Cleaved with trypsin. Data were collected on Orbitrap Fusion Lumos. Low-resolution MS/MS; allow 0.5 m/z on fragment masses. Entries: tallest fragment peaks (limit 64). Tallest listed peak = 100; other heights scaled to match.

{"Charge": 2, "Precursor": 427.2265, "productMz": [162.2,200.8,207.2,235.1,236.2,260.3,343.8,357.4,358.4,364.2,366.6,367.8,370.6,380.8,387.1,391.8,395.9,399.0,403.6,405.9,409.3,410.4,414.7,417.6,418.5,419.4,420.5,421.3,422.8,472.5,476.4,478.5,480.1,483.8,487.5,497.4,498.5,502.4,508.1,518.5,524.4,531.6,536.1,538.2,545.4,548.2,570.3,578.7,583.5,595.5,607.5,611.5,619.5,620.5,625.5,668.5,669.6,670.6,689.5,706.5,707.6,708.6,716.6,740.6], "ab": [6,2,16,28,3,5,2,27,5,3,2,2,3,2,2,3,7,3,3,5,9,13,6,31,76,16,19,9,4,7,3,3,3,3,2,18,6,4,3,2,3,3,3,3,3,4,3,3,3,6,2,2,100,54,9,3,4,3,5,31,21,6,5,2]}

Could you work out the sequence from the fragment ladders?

The precursor ion (m/z 427.2265, charge 2+) has a neutral mass of 852.438 Da.

From a start of water plus a proton (19.018), the y ions read from the C-terminal end:
y2 260.3: +241.3 = maybe K/Q + L/I; order not shown
y3 357.4: +97.1 = P
y4 472.5: +115.1 = D
y5 619.5: +147.0 = F
y6 706.5: +87.0 = S
The whole peptide (MH+) lies 146.9 above the last y ion, matching F

b ladder, read from the N-terminal end, beginning with a proton (1.007):
b ion 235.1: +234.1 = a stretch that the mass alone does not identify
b ion 497.4: +262.3 = maybe D + F, or D + M(+15.99), or M + M, or V + Y; order not shown
Delta (MH+ - H2O - last b): 338.0 = a stretch that the mass alone does not identify

Partial sequence: FSFDP[241.3].

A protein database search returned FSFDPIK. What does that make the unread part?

IK weighs 241.179, for the gap of 241.3.
Peptide mass: 852.438 Da (calculated).

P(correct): 99%
Assigned peaks: 260.3 -> y2; 357.4 -> y3; 472.5 -> y4; 619.5 -> y5; 706.5 -> y6; 235.1 -> b2; 497.4 -> b4; 364.2 -> b3-H2O; 207.2 -> a2; 418.5 -> precursor-H2O++; 358.4 -> y3 iso1; 498.5 -> b4 iso1; 620.5 -> y5 iso1